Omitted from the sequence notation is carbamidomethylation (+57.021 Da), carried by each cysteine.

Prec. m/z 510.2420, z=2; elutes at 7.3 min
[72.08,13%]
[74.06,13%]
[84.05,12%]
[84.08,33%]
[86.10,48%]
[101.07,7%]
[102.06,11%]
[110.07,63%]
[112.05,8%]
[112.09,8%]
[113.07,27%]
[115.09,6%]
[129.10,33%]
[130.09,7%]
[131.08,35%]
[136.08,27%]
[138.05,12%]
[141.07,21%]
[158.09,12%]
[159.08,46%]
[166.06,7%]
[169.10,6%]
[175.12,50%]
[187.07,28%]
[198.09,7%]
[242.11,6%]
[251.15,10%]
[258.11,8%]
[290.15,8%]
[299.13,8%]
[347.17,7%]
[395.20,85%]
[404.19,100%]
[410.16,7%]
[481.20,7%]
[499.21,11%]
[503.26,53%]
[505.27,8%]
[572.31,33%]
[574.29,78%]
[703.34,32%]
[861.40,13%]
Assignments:
404.19  y4
574.29  y6
503.26  y5
175.12  y1
159.08  b2
131.08  a2
703.34  y7
141.07  b2-H2O
72.08  imm. V
74.06  imm. T
861.40  y9
158.09  y1-NH3
84.05  imm. E-H2O
102.06  imm. E
499.21  b6-H2O
112.09  imm. R-NH3
290.15  y2
299.13  b4-H2O
198.09  b3-H2O
347.17  y3
Plausible peptides:
1. GTGTEAVGGN[Deamidated]R [0.99]
PTMs: deamidation on N10
Chemical formula: C39H66N14O18
Calculated mass: 1018.4680 Da
Precursor error: +1.5 ppm
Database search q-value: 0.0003
Source protein: Outer membrane protein beta-barrel domain-containing protein (MXAN_2562, Q1D992)
Residues: 178-188
Taxon: Myxococcus xanthus
Measured neutral mass: 1018.469 Da
Residues the ladder does not order: G1-T2, G3-T4

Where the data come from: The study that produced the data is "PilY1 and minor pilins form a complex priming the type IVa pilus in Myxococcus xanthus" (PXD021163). Organism(s): Myxococcus xanthus DK 1622. Recorded for this sample: strain: DK1622 derivative. The digestion used trypsin. MS used: Q Exactive.